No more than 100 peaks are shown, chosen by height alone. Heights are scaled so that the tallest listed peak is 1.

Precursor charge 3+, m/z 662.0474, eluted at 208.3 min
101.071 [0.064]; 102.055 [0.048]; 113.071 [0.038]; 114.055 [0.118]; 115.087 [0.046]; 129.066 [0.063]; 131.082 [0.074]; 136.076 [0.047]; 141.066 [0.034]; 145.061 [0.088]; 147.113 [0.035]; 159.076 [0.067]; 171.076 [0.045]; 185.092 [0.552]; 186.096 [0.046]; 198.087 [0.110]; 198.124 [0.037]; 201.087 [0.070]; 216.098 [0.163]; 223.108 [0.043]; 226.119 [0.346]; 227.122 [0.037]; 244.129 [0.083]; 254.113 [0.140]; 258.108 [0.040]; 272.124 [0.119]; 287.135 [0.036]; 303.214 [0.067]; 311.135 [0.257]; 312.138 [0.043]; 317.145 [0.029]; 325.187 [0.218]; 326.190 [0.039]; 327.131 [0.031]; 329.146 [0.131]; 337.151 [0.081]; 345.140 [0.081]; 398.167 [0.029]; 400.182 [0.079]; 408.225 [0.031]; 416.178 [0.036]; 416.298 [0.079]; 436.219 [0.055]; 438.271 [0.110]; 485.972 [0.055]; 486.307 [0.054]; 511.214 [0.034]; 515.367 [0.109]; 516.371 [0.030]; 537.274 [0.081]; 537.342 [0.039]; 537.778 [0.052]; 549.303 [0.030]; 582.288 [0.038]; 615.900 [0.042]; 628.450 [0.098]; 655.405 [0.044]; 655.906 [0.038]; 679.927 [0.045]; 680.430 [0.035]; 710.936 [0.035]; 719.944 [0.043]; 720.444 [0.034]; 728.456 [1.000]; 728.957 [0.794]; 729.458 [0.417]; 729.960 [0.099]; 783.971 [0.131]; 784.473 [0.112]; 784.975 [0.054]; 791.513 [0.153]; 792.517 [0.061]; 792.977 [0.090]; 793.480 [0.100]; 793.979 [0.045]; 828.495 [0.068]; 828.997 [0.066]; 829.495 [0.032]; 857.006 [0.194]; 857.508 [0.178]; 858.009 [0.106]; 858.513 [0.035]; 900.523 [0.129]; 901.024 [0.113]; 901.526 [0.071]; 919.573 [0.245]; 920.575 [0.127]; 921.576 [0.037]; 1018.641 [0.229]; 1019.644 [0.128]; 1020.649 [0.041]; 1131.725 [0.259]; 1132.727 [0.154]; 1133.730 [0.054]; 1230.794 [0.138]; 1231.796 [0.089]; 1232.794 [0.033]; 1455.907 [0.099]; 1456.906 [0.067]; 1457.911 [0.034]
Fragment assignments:
y1 +K 147.11
y2 +R 303.21
y3 +L 416.30
y4 +V 515.37
y5 +L 628.45
y6 +Y 791.51
y7 +Q 919.57
y8 +V 1018.64
y9 +L 1131.73
y10 +V 1230.79
y10^2 615.90
y11^2 +Q 679.93
y12 +P 1455.91
y12^2 728.46
y13^2 +E 792.98
y14^2 +A 828.50
y15^2 +G 857.01
y16^2 +S 900.52
b1 +[Acetyl]-A 114.06
b2 +A 185.09
b3 +S 272.12
b4 +G 329.15
b5 +A 400.18
y12-NH3^2 719.94
y13-H2O^2 783.97
b3-H2O 254.11
b4-H2O 311.14
b6-H2O 511.21
a3 244.13
internal GA 129.07
internal AS-CO 131.08
internal AS-H2O 141.07
internal SG 145.06
internal AS 159.08
internal ASG-H2O 198.09
internal PQ-CO 198.12
internal AE 201.09
internal ASG 216.10
internal PQ 226.12
internal GAE 258.11
internal ASGA 287.14
internal PQV 325.19
internal SGAE 345.14
internal PQVL 438.27
internal PQVLV 537.34
imm. Q 101.07
imm. E 102.06
imm. Y 136.08
b2 13C 186.10
internal PQ 13C 227.12
b4-H2O 13C 312.14
internal PQV 13C 326.19
y4 13C 516.37
y11^2 13C 680.43
y12-NH3^2 13C 720.44
y12^2 13C 728.96
y12^2 13C2 729.46
y12^2 13C3 729.96
y13-H2O^2 13C 784.47
y13-H2O^2 13C2 784.98
y6 13C 792.52
y13^2 13C 793.48
y13^2 13C2 793.98
y14^2 13C 829.00
y14^2 13C2 829.50
y15^2 13C 857.51
y15^2 13C2 858.01
y15^2 13C3 858.51
y16^2 13C 901.02
y16^2 13C2 901.53
y7 13C 920.58
y7 13C2 921.58
y8 13C 1019.64
y8 13C2 1020.65
y9 13C 1132.73
y9 13C2 1133.73
y10 13C 1231.80
y10 13C2 1232.79
y12 13C 1456.91
y12 13C2 1457.91
Best match: [Acetyl]-AASGAEPQVLVQYLVLRK - 99%
PTMs: acetylation on the N-terminus | Calculated mass: 1983.1153 Da | Mass error: +2.5 ppm | Matched intensity: 92% | Backbone bonds with an ion: 17 of 17 | Protein's organism: Homo sapiens | Measured neutral mass: 1983.120 Da | Residues whose order the peaks leave open: none

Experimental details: Sample origin: Homo sapiens. The sample: method: Q Exactive, LC-MS/MS. Fragmentation method: HCD.